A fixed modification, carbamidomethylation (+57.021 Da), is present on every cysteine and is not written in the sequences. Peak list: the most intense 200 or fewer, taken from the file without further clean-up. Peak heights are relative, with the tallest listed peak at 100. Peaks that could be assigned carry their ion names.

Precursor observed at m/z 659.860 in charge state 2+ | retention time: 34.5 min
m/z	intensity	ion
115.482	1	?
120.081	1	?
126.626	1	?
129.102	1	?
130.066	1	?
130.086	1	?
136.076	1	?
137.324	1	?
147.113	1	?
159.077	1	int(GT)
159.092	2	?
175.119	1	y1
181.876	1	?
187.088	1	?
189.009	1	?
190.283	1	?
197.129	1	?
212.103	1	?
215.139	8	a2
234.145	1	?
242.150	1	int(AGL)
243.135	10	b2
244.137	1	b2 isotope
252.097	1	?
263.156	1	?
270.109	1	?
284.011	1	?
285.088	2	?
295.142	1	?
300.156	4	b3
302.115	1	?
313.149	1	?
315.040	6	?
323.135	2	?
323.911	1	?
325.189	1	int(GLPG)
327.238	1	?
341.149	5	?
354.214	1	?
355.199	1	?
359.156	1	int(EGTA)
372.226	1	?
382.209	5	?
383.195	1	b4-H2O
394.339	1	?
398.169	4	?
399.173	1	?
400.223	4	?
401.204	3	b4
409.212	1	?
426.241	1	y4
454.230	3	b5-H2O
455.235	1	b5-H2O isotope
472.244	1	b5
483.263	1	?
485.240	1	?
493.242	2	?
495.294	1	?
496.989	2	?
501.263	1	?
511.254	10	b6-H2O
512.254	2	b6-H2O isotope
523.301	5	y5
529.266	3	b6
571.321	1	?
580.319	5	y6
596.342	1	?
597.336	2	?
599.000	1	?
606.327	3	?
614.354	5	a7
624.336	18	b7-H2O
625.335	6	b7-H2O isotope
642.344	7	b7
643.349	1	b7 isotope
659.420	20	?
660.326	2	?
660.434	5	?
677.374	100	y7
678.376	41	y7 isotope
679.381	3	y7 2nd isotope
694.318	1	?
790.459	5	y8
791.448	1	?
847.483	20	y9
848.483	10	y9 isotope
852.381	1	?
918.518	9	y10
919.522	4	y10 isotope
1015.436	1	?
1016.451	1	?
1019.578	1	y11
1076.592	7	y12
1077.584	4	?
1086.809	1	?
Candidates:
  LEGTAGLPGPPGPR [almost certain]
Elemental formula: C58H95N17O18
Calculated mass: 1317.7041 Da
Share of listed intensity explained: 74%
From protein: Collagen alpha-1(XX) chain (COL20A1, Q9P218)
Residues: 1139-1152
Taxon: Homo sapiens
Measured neutral mass: 1317.705 Da
Order not shown by the fragments: L1-E2, P11-P13

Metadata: The sample under study is from Homo sapiens. Dissociation method: HCD.